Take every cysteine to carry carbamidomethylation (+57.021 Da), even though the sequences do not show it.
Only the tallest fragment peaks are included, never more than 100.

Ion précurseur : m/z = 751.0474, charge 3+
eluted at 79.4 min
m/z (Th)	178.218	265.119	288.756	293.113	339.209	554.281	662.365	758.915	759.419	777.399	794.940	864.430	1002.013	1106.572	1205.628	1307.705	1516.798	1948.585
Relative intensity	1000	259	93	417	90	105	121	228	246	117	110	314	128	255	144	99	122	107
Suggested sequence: YELEEAPLTVK[GG]SDMSAVVR
Reliability: 0.90
Modifications: a diglycine remnant of ubiquitin on K11
Mass error: +0.1 ppm
Share of listed intensity explained: 56%
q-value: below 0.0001
Protein: Isoform 2 of Segment polarity protein dishevelled homolog DVL-1 (DVL1, O14640-2)
Order not shown by the fragments: Y1-E2, L3-A6, P7-T9, M14-R19
Peak assignments: y6 at 662.365, y7 at 777.399, y8 at 864.430, y9 at 1106.572, y10 at 1205.628, y13 at 1516.798, y13^2 at 758.915, b2 at 293.113, a2 at 265.119, y13^2+i at 759.419

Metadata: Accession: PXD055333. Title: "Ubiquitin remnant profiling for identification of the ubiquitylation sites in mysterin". Sample species: Homo sapiens. Experimental condition: strain: HEK293T; material: cells; genotype: mysterin RING finger and RZ finger mutant (H4014N/H4509A) overexpression; extract: K-ε-GG ubiquitin remnant peptide enrichment. enzyme=trypsin. Tandem mass spectra were obtained on Orbitrap Fusion Lumos by means of HCD fragmentation.